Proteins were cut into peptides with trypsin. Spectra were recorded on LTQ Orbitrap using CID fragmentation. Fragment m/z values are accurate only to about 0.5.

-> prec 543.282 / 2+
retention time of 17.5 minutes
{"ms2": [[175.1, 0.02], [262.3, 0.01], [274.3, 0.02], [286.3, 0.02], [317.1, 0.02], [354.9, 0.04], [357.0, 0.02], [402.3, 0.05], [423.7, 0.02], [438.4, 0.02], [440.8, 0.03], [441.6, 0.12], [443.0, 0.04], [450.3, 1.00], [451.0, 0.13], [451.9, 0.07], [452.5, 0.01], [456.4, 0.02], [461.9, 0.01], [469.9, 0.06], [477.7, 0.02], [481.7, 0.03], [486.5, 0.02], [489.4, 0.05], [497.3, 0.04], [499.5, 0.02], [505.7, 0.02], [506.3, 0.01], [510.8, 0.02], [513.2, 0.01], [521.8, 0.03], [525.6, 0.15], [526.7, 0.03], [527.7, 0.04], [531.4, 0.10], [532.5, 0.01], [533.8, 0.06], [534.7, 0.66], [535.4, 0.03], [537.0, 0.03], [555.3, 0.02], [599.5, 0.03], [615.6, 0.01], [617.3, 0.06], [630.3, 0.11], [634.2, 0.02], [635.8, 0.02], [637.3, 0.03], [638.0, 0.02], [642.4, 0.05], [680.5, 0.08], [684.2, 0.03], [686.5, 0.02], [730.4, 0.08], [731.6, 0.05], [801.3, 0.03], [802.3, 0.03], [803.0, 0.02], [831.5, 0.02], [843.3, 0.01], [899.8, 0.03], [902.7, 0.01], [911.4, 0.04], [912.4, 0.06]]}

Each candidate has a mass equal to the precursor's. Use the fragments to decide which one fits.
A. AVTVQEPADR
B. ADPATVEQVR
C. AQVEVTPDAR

Choose B, ADPATVEQVR. The counts of b and y ions that match are 3 for A, 14 for B and 3 for C.

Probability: 99%
Interpreted peaks: 402.3 (y3); 531.4 (y4); 630.3 (y5); 450.3 (y8++); 555.3 (b6); 911.4 (b9); 441.6 (y8-H2O++); 534.7 (p-H2O++); 532.5 (y4 isotope)